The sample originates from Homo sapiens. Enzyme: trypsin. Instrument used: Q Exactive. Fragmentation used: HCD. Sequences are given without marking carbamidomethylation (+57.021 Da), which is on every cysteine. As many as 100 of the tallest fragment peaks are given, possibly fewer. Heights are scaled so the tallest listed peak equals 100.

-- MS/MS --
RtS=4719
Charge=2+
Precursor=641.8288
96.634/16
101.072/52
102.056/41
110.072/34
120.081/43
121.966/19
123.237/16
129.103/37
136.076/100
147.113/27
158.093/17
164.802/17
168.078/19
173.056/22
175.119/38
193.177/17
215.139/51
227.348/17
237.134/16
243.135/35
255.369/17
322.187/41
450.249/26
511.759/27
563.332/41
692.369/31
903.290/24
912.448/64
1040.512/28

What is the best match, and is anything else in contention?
{"LEQGYELQFR": "99%"}

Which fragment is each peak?
| m/z | ion |
|---|---|
| 175.12 | y1 |
| 322.19 | y2 |
| 450.25 | y3 |
| 563.33 | y4 |
| 692.37 | y5 |
| 912.45 | y7 |
| 1040.51 | y8 |
| 243.14 | b2 |
| 158.09 | y1-NH3 |
| 511.76 | y8-H2O++ |
| 215.14 | a2 |
| 101.07 | imm Q |
| 102.06 | imm E |
| 120.08 | imm F |
| 136.08 | imm Y |